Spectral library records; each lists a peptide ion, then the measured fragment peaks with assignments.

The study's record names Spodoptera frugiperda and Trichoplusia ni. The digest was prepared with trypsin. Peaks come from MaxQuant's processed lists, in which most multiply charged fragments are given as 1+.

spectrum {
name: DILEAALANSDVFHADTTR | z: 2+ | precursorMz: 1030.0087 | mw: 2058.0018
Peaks
peak 1333.6138 100 [y12]
peak 229.1184 68 [b2]
peak 1262.5759 63 [y11]
peak 1446.6969 54 [y13]
peak 201.1233 50 [a2]
peak 377.2145 43 [y3]
peak 946.4728 41 [y8]
peak 243.1340 38 [internal LE]
peak 342.2018 37 [b3]
peak 613.3193 36 [b6]
peak 1517.7341 33 [y14]
peak 314.1712 32 [internal LEA]
peak 847.4054 29 [y7]
peak 471.2454 29 [b4]
peak 542.2830 27 [b5]
peak 700.3368 27 [y6]
peak 1148.5333 24 [y10]
peak 1588.7743 24 [y15]
peak 563.2786 23 [y5]
peak 500.2345 18
peak 175.1191 17 [y1]
peak 1061.5034 15 [y9]
peak 492.2413 14 [y4]
peak 482.2240 13
peak 1245.5460 12 [y11-NH3]
peak 1316.5856 12 [y12-NH3]
peak 265.0136 12
peak 385.2074 11 [internal LEAA]
peak 195.0880 11
peak 1717.8110 10 [y16]
peak 429.1980 10
peak 272.1237 10 [internal EAA]
peak 358.1558 9
peak 585.3266 9 [a6]
peak 371.1926 9
peak 356.2144 8
peak 387.1498 7
peak 726.4059 7 [b7]
peak 514.2885 7 [a5]
peak 293.0085 7
}
P(correct): 99%

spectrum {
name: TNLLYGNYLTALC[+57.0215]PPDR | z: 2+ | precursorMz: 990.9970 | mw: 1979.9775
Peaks
peak 216.0980 100 [b2]
peak 329.1822 74 [b3]
peak 1376.6635 59 [y12]
peak 484.2525 53 [y4]
peak 1539.7249 52 [y13]
peak 175.1192 41 [y1]
peak 929.4518 37 [y8]
peak 1042.5374 33 [y9]
peak 644.2785 28 [y5]
peak 136.0759 24 [immonium Y]
peak 467.2260 20 [y4-NH3]
peak 723.4161 20
peak 828.4028 19 [y7]
peak 1205.5995 17 [y10]
peak 757.3665 16 [y6]
peak 211.1442 15
peak 200.1395 14 [internal NL-CO]
peak 120.0811 13
peak 228.1345 12 [internal NL]
peak 183.1492 12
peak 1319.6454 11 [y11]
peak 129.1025 11
peak 147.1129 11
peak 245.0766 10
peak 169.0973 8
peak 1013.5016 8
peak 110.0716 7
peak 358.1650 7
peak 397.2478 7
peak 201.1235 7
peak 284.1586 6
peak 335.1345 6 [internal YGN]
peak 284.1282 6
peak 249.1592 6
peak 1065.5916 6
peak 199.0721 6 [b2-NH3]
peak 1653.8265 6
peak 183.1130 6
peak 185.1287 5 [internal AL]
peak 130.0865 5
}
P(correct): 99%

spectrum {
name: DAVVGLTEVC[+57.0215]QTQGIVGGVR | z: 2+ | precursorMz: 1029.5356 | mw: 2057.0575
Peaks
peak 1174.5996 100 [y11]
peak 286.1400 81 [b3]
peak 1503.7592 69 [y14]
peak 1273.6685 58 [y12]
peak 388.2305 54 [y4]
peak 1673.8654 48 [y16]
peak 1402.7118 45 [y13]
peak 187.0715 43 [b2]
peak 487.2996 41 [y5]
peak 886.5125 33 [y9]
peak 657.4071 31 [y7]
peak 175.1192 30 [y1]
peak 1014.5719 26 [y10]
peak 442.2299 24 [b5]
peak 1330.5793 23
peak 343.1605 21
peak 293.1141 18
peak 785.4705 18 [y8]
peak 406.1964 15
peak 385.2081 15 [b4]
peak 456.2452 13
peak 555.3137 11 [b6]
peak 331.2076 10 [y3]
peak 329.1932 10
peak 241.1183 10
peak 482.2609 9
peak 414.2341 9 [a5]
peak 1772.9266 9 [y17]
peak 1157.5719 9 [y11-NH3]
peak 136.0758 8
peak 258.1447 8 [a3]
peak 159.0767 7 [a2]
peak 120.0811 7
peak 272.1609 7 [internal GLT]
peak 171.1129 7 [internal AV]
peak 1655.8589 7 [y16-H2O]
peak 1489.8494 7
peak 519.2826 7
peak 500.2694 7
peak 357.1757 6
}
P(correct): 99%